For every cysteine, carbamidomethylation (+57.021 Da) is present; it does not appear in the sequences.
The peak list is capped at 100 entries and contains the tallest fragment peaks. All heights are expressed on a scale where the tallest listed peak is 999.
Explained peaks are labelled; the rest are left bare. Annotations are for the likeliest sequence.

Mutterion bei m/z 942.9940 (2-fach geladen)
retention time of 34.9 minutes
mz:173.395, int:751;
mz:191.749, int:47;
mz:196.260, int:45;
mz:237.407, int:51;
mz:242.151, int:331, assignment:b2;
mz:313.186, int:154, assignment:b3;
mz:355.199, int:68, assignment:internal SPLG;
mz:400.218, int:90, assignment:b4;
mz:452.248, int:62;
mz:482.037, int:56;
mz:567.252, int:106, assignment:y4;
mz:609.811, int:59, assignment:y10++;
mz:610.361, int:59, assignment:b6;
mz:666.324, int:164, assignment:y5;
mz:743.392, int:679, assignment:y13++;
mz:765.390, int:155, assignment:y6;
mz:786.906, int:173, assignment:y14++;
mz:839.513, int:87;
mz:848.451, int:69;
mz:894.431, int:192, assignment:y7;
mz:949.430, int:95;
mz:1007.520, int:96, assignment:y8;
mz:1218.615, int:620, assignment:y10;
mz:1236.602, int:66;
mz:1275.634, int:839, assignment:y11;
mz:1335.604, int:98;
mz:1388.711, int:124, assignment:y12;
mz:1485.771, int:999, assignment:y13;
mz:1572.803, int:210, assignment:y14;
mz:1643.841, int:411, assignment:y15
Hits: {"LQASPLGPNLEVVNYRD": "99%"}
Chemical formula: C83H133N23O27
Matched intensity: 79%
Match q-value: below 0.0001
Observed mass: 1883.973 Da

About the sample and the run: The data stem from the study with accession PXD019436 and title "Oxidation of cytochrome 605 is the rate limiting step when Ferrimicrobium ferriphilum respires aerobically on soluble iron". The sample was prepared from Ferrimicrobium acidiphilum DSM 19497. Experimental condition: run type: fraction series; strain: DSM 19497; material: cells; fraction: basic reverse phase fraction 10. Proteolytic enzyme: trypsin. The mass spectrometer used was Orbitrap Fusion, with HCD as the fragmentation method.